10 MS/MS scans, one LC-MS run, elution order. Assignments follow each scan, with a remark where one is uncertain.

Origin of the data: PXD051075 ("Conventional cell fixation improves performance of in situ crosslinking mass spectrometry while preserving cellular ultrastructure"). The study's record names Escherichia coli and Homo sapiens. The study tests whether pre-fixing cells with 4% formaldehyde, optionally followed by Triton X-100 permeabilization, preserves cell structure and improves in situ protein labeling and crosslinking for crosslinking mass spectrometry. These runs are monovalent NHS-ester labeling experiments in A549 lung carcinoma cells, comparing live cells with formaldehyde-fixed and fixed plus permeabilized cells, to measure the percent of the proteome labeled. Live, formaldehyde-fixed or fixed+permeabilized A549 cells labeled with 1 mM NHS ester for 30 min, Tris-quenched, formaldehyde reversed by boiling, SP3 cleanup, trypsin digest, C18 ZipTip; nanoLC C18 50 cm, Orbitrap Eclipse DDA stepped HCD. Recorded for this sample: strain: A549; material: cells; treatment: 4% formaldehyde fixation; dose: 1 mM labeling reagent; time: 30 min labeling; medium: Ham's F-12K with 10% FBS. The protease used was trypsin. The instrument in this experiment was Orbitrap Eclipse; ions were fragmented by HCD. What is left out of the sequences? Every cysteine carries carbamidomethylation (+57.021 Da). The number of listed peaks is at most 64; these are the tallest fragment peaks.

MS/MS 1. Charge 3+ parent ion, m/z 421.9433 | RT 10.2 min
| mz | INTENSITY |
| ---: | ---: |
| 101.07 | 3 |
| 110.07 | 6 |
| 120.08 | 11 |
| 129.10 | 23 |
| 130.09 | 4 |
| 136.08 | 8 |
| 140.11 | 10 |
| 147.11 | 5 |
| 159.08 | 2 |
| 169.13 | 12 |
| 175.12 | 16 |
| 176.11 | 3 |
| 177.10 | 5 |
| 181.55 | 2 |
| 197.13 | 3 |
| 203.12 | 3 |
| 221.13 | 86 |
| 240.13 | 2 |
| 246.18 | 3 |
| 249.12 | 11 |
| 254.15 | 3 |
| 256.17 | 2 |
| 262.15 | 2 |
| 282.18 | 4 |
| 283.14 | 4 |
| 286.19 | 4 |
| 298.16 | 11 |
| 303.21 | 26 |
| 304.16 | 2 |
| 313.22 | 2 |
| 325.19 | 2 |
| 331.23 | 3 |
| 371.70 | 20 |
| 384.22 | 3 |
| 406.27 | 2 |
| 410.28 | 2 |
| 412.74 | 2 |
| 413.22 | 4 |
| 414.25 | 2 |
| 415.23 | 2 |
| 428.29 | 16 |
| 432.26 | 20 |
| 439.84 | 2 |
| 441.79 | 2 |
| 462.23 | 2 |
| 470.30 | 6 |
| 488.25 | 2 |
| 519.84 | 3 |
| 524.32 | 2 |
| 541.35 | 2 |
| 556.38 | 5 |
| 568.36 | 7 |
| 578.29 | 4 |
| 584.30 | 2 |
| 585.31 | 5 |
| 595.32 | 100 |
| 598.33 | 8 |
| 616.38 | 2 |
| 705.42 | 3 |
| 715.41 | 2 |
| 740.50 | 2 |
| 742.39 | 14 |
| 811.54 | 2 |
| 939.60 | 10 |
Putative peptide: KPVGAAK[+56.0262]KPK[+56.0262]K, 40%; other, 60%
Marked peaks: 147.11 -> y1, 331.23 -> y2, 428.29 -> y3, 556.38 -> y4, 740.50 -> y5, 811.54 -> y6, 406.27 -> y6 2+, 441.79 -> y7 2+, 939.60 -> y8, 470.30 -> y8 2+, 519.84 -> y9 2+, 568.36 -> y10 2+, 524.32 -> b6, 129.10 -> y1-H2O, 130.09 -> y1-NH3, 313.22 -> y2-H2O, 410.28 -> y3-H2O, 254.15 -> b6-NH3 2+

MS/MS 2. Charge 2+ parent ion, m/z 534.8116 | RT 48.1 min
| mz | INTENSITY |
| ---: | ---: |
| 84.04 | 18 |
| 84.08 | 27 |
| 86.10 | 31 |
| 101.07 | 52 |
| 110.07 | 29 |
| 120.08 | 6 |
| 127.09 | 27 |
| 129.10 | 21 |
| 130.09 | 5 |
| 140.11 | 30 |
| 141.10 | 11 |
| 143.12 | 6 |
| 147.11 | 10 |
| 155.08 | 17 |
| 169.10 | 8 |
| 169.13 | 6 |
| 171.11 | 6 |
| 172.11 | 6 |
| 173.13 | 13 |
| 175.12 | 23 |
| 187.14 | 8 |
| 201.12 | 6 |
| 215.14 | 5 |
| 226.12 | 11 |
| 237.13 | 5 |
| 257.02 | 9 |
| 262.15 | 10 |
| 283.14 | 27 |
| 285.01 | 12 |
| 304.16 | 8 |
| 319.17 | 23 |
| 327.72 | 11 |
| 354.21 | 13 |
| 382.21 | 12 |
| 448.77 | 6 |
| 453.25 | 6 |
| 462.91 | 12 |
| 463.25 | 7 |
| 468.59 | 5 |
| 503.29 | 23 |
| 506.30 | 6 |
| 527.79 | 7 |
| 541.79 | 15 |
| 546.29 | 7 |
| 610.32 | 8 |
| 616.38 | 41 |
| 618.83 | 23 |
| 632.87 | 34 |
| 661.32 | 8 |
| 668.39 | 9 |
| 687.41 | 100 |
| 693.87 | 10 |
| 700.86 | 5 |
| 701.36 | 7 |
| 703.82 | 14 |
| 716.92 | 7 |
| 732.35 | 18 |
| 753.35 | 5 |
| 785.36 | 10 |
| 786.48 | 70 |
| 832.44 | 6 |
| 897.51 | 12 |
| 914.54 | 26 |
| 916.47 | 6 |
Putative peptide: GPQVALK[+56.0262]GSR, 90%
Calculated monoisotopic mass: 1067.6087 Da
Marked peaks: 175.12 -> y1, 262.15 -> y2, 319.17 -> y3, 503.29 -> y4, 616.38 -> y5, 687.41 -> y6, 786.48 -> y7, 914.54 -> y8, 506.30 -> y9 2+, 155.08 -> b2, 283.14 -> b3, 382.21 -> b4, 453.25 -> b5, 897.51 -> y8-NH3, 448.77 -> y8-H2O 2+, 127.09 -> a2, 354.21 -> a4, 143.12 -> internal VA-CO, 171.11 -> internal VA, 226.12 -> internal PQ, 84.04 -> immonium Q-NH3, 86.10 -> immonium L/I, 101.07 -> immonium Q

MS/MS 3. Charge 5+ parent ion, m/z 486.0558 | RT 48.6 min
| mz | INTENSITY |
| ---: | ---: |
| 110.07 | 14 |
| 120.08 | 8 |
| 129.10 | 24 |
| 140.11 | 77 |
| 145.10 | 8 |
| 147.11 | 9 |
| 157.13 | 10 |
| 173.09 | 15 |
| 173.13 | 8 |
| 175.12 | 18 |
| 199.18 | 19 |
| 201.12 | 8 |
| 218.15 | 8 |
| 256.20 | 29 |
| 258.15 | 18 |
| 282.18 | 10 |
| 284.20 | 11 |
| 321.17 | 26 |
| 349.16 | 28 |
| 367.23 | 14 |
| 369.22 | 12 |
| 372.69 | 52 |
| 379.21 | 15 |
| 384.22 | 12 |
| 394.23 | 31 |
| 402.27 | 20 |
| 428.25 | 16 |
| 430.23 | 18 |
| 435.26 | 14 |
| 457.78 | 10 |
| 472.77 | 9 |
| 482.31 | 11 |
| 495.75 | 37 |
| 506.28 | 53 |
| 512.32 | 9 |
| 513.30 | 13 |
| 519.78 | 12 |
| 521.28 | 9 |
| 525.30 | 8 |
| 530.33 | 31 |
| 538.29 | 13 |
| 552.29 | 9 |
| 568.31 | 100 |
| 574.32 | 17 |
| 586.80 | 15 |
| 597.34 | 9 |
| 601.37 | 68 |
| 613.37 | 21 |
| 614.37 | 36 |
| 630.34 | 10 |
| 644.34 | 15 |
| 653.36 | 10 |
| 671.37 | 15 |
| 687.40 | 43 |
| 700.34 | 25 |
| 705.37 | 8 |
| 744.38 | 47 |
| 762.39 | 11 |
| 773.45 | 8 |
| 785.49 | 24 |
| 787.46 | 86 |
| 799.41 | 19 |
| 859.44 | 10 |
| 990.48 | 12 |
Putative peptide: MPGGPKPGGGPGLSTPGGHPK[+56.0262]PPHR, 40%; other, 60%
Marked peaks: 175.12 -> y1, 506.28 -> y4, 787.46 -> y6, 394.23 -> y6 2+, 519.78 -> y9 2+, 568.31 -> y10 2+, 379.21 -> y10 3+, 990.48 -> b12, 495.75 -> b12 2+, 552.29 -> b13 2+, 586.80 -> b14-H2O 2+, 258.15 -> internal GLS, 349.16 -> internal PGGH, 630.34 -> internal PGGHPK[+56.0262], 110.07 -> immonium H

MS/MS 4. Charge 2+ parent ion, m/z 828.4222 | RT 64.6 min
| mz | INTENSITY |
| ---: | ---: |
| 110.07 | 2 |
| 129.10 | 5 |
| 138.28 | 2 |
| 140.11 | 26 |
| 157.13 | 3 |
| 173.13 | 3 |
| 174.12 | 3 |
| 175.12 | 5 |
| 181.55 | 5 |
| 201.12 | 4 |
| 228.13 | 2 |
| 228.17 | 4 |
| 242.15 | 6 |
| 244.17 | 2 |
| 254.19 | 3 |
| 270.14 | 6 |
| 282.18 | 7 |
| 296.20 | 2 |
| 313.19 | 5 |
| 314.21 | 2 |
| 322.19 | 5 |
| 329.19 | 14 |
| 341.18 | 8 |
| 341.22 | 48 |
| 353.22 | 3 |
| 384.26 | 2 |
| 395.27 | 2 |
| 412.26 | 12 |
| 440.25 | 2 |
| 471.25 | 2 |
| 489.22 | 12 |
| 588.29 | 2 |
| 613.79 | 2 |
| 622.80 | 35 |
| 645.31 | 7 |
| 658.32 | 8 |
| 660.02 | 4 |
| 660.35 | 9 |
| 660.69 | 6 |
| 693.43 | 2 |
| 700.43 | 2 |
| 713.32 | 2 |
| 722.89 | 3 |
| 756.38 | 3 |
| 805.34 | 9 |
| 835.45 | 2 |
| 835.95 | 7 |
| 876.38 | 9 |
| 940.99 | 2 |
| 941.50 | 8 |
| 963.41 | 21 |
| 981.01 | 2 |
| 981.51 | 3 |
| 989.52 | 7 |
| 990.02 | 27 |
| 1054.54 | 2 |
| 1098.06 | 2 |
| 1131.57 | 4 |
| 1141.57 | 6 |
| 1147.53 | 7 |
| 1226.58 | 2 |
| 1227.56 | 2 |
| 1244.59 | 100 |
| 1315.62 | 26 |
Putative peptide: VGK[+56.0262]APK[+56.0262]SACGVCPGR, 90%
Calculated monoisotopic mass: 1654.8283 Da
Marked peaks: 175.12 -> y1, 329.19 -> y3, 489.22 -> y4, 588.29 -> y5, 645.31 -> y6, 805.34 -> y7, 876.38 -> y8, 963.41 -> y9, 1147.53 -> y10, 1244.59 -> y11, 622.80 -> y11 2+, 1315.62 -> y12, 658.32 -> y12 2+, 341.22 -> b3, 412.26 -> b4, 693.43 -> b6, 1226.58 -> y11-H2O, 1227.56 -> y11-NH3, 613.79 -> y11-H2O 2+, 129.10 -> a2, 384.26 -> a4, 242.15 -> internal GK[+56.0262], 254.19 -> internal PK[+56.0262]-CO, 282.18 -> internal PK[+56.0262], 313.19 -> internal GK[+56.0262]A, 353.22 -> internal K[+56.0262]AP, 440.25 -> internal APK[+56.0262]S

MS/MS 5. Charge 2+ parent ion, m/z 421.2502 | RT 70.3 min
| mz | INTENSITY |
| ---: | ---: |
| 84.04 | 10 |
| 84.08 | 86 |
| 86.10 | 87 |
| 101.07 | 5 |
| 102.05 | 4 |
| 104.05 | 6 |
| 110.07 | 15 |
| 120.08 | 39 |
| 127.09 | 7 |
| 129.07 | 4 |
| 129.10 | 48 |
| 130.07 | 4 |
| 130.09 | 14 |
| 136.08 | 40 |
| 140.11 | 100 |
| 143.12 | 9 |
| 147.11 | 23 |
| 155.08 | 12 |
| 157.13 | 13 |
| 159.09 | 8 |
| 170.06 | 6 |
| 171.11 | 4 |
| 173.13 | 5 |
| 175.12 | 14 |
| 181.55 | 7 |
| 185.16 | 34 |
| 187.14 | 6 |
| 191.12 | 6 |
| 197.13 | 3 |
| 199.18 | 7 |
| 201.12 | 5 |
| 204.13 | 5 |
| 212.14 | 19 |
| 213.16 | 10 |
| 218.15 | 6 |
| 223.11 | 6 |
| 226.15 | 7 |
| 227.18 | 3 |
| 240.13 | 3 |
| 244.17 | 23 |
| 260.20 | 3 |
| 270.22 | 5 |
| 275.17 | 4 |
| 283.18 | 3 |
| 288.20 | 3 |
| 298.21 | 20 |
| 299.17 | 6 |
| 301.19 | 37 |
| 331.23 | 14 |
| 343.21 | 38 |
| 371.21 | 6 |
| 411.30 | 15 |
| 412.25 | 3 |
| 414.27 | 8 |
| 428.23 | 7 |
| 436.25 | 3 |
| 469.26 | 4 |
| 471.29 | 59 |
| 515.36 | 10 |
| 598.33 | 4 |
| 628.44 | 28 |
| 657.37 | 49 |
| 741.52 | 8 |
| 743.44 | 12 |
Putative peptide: K[+56.0262]WGLGPK, 90%
Calculated monoisotopic mass: 840.4858 Da
Marked peaks: 147.11 -> y1, 244.17 -> y2, 301.19 -> y3, 414.27 -> y4, 471.29 -> y5, 657.37 -> y6, 371.21 -> b2, 428.23 -> b3, 598.33 -> b5, 129.10 -> y1-H2O, 130.09 -> y1-NH3, 226.15 -> y2-H2O, 283.18 -> y3-H2O, 157.13 -> a1, 343.21 -> a2, 84.08 -> immonium K-NH3, 86.10 -> immonium L/I, 159.09 -> immonium W

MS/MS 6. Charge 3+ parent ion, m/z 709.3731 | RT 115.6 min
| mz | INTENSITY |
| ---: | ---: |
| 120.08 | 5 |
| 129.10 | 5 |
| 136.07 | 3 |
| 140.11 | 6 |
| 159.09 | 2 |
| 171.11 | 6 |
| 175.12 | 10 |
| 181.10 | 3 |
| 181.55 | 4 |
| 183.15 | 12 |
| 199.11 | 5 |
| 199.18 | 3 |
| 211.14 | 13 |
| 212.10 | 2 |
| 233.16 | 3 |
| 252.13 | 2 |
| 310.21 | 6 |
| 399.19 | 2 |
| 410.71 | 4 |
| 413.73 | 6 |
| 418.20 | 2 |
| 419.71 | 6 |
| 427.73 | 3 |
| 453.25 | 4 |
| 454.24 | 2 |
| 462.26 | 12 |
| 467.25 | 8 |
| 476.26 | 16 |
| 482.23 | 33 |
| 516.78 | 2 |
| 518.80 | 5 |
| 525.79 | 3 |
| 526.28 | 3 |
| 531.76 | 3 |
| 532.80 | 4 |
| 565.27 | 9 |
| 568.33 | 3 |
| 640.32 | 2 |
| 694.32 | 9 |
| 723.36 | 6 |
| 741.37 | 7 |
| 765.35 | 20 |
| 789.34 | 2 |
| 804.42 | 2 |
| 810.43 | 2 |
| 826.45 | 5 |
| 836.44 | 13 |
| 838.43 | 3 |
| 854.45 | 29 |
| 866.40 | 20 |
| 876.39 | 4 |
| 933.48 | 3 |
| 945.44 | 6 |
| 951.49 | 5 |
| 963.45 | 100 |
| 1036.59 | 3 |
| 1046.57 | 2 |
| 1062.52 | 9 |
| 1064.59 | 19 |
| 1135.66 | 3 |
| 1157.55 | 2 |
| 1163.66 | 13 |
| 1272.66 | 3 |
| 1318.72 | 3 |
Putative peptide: FGK[+56.0262]HGGTIPIVPTAEFQDR, 90%
Calculated monoisotopic mass: 2125.0956 Da
Marked peaks: 175.12 -> y1, 418.20 -> y3, 565.27 -> y4, 694.32 -> y5, 765.35 -> y6, 866.40 -> y7, 963.45 -> y8, 482.23 -> y8 2+, 1062.52 -> y9, 531.76 -> y9 2+, 1272.66 -> y11, 526.28 -> b4, 640.32 -> b6, 741.37 -> b7, 854.45 -> b8, 427.73 -> b8 2+, 476.26 -> b9 2+, 1064.59 -> b10, 532.80 -> b10 2+, 1163.66 -> b11, 945.44 -> y8-H2O, 723.36 -> b7-H2O, 836.44 -> b8-H2O, 467.25 -> b9-H2O 2+, 1046.57 -> b10-H2O, 826.45 -> a8, 1036.59 -> a10, 1135.66 -> a11, 171.11 -> internal PT-CO, 181.10 -> internal PT-H2O, 183.15 -> internal IP-CO, 199.11 -> internal PT, 211.14 -> internal IP, 310.21 -> internal PIV, 399.19 -> internal PTAE, 120.08 -> immonium F

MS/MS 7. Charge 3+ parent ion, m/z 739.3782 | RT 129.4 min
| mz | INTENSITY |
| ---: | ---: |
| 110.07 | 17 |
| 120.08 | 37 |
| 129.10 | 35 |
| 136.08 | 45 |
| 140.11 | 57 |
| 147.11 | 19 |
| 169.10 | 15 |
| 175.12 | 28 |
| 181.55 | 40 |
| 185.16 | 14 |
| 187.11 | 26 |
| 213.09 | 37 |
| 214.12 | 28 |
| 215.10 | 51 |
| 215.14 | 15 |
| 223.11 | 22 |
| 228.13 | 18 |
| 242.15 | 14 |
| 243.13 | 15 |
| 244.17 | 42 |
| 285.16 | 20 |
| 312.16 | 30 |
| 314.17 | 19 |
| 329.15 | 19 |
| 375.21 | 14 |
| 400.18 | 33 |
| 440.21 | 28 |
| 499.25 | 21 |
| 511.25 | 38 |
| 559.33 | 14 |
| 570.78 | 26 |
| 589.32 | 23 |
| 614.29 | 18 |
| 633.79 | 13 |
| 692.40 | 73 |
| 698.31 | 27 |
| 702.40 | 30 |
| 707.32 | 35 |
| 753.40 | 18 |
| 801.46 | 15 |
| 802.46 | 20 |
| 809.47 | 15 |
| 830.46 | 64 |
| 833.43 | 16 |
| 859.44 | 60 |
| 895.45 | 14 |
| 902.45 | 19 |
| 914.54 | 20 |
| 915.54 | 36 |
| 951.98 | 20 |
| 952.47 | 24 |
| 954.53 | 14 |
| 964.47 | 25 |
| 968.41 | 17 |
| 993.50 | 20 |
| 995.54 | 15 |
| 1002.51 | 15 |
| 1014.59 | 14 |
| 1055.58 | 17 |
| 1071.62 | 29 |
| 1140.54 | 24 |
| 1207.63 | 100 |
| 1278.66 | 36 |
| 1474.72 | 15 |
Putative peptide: VDVNAPDVQAPDWHLK[+56.0262]MPK, 90%
Calculated monoisotopic mass: 2215.1096 Da
Marked peaks: 147.11 -> y1, 244.17 -> y2, 375.21 -> y3, 559.33 -> y4, 809.47 -> y6, 995.54 -> y7, 1207.63 -> y9, 1278.66 -> y10, 753.40 -> y12 2+, 859.44 -> y14 2+, 951.98 -> y16 2+, 215.10 -> b2, 314.17 -> b3, 499.25 -> b5, 129.10 -> y1-H2O, 187.11 -> a2, 285.16 -> internal VNA, 312.16 -> internal PDV, 329.15 -> internal DVN, 400.18 -> internal DVNA, 440.21 -> internal PDVQ, 511.25 -> internal PDVQA, 833.43 -> internal PDWHLK[+56.0262], 110.07 -> immonium H

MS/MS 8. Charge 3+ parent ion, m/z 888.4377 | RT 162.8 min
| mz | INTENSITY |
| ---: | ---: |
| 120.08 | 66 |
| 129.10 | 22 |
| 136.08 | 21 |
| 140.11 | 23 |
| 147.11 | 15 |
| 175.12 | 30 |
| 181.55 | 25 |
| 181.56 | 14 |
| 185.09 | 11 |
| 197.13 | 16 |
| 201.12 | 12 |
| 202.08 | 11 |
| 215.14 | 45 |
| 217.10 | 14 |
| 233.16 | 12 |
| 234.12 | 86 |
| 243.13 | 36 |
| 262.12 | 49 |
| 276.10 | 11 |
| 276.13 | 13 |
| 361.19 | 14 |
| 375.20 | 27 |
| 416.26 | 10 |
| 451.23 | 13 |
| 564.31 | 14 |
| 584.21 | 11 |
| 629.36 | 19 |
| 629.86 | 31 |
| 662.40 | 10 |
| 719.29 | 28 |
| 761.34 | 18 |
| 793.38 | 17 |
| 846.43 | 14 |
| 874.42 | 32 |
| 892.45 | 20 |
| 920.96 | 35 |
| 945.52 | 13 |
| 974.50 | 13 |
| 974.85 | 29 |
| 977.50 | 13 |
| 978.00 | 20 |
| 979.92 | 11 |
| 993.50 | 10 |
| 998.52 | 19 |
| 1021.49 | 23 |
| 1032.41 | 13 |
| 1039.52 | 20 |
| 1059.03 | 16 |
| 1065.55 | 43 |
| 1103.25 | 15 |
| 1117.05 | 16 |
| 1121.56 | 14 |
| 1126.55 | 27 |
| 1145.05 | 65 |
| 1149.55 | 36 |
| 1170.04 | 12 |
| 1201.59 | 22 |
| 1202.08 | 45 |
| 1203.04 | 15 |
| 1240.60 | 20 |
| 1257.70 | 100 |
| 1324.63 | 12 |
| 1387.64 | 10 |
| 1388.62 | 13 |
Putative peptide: unassigned

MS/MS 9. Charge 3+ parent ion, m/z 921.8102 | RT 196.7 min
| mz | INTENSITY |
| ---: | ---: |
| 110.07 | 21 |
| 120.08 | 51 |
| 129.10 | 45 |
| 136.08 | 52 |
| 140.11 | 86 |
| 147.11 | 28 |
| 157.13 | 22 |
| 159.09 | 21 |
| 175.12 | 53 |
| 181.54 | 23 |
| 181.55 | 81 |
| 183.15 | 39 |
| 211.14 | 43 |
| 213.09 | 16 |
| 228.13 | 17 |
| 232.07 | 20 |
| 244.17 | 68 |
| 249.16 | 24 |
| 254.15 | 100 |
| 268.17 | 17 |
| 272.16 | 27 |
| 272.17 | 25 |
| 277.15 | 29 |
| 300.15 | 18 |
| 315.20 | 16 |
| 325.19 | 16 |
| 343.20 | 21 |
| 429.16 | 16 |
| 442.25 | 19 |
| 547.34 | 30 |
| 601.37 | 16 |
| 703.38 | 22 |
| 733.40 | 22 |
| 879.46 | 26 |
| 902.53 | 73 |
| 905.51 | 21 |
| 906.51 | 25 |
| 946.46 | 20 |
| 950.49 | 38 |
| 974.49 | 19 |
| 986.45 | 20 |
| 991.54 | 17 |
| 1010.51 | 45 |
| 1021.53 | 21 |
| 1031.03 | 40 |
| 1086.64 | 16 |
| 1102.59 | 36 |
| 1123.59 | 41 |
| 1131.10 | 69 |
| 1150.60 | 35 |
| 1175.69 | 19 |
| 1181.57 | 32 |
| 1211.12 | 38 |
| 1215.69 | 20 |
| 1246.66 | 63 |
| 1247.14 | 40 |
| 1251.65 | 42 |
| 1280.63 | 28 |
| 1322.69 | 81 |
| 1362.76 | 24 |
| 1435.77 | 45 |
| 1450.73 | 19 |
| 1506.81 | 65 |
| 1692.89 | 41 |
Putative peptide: ASLACGPMVK[+56.0262]WAIAQLNYADMLKR, 85%; other, 15%
Calculated monoisotopic mass: 2762.4070 Da
Marked peaks: 175.12 -> y1, 547.34 -> y4, 733.40 -> y6, 1010.51 -> y8, 1123.59 -> y9, 1251.65 -> y10, 1322.69 -> y11, 1435.77 -> y12, 1506.81 -> y13, 1692.89 -> y14, 1102.59 -> y18 2+, 1131.10 -> y19 2+, 1211.12 -> y20 2+, 272.16 -> b3, 343.20 -> b4, 254.15 -> b3-H2O, 325.19 -> b4-H2O, 244.17 -> a3, 315.20 -> a4, 228.13 -> internal LN, 232.07 -> internal AC, 442.25 -> internal K[+56.0262]WA, 136.08 -> immonium Y, 159.09 -> immonium W

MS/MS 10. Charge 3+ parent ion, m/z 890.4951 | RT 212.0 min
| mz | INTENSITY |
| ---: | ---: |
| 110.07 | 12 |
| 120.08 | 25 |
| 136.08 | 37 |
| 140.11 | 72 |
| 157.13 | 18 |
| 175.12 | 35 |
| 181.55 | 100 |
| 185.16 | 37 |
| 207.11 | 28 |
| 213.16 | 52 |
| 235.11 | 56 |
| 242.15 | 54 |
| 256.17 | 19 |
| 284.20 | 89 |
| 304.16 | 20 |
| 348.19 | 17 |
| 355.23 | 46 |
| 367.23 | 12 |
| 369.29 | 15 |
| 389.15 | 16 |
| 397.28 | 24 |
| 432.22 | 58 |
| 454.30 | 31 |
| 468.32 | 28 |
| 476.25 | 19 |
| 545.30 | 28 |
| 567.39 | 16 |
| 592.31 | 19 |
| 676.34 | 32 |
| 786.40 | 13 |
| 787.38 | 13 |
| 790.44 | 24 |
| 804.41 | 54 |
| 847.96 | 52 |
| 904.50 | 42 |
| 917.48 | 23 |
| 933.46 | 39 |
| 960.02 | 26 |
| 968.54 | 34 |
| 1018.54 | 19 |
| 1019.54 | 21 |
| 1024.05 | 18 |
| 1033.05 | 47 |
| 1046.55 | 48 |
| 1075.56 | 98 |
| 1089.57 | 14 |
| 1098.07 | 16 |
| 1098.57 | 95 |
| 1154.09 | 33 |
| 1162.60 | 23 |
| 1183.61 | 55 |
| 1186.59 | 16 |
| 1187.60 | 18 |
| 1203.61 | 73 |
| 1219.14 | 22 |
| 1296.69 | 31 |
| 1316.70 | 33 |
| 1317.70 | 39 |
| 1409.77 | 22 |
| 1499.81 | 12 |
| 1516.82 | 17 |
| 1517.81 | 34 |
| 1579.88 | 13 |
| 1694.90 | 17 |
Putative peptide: IVAIAVGDSAAK[+56.0262]SLLQGTIQMIQER via the M+1 peak, 90%
Calculated monoisotopic mass: 2667.4629 Da
Marked peaks: 175.12 -> y1, 304.16 -> y2, 432.22 -> y3, 545.30 -> y4, 676.34 -> y5, 804.41 -> y6, 917.48 -> y7, 1018.54 -> y8, 1075.56 -> y9, 1203.61 -> y10, 1316.70 -> y11, 1516.82 -> y13, 213.16 -> b2, 284.20 -> b3, 397.28 -> b4, 468.32 -> b5, 567.39 -> b6, 968.54 -> b11, 786.40 -> y6-H2O, 787.38 -> y6-NH3, 1186.59 -> y10-NH3, 185.16 -> a2, 369.29 -> a4, 256.17 -> internal AIA, 355.23 -> internal LLQ, 1019.54 -> y8 13C, 1187.60 -> y10-NH3 13C, 1317.70 -> y11 13C, 1517.81 -> y13 13C